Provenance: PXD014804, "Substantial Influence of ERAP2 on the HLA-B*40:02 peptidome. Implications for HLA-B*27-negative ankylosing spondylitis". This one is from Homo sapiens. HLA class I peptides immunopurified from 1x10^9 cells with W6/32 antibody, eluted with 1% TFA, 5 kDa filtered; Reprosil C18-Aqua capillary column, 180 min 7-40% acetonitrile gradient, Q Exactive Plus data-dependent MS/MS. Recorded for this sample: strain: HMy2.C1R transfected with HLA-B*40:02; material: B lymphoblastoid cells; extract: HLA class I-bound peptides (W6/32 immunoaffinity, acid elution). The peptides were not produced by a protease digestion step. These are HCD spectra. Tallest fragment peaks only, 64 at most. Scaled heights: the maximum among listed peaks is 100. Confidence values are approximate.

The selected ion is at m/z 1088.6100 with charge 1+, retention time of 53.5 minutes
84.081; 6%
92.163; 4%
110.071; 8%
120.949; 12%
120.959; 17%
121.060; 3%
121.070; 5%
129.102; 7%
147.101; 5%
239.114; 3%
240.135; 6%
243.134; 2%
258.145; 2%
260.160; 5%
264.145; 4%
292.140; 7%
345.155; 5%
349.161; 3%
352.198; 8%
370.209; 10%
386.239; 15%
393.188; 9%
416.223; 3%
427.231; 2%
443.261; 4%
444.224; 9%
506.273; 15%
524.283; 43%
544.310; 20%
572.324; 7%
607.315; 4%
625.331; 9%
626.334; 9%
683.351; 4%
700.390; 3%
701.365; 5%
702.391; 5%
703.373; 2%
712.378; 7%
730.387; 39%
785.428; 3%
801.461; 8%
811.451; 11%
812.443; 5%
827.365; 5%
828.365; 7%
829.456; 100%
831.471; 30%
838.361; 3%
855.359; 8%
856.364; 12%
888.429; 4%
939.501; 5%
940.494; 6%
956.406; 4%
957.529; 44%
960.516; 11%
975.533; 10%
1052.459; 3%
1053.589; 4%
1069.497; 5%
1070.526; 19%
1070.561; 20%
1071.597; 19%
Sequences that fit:
  KEKGTWVQL: 0.99
Formula: C50H81N13O14; Matched intensity: 43%; Cleavages seen: 7 of 8; Measured neutral mass: 1087.603 Da; Stretches of unproven order: Q8-L9
Ions assigned: 84.081 = imm. K-NH3, 258.145 = b2, 260.160 = y2, 345.155 = internal-GTW, 386.239 = b3, 443.261 = b4, 444.224 = internal-GTWV, 544.310 = b5, 702.391 = a6, 703.373 = y6, 712.378 = b6-H2O, 730.387 = b6, 801.461 = a7, 811.451 = b7-H2O, 829.456 = b7, 831.471 = y7, 939.501 = b8-H2O, 940.494 = b8-NH3, 960.516 = y8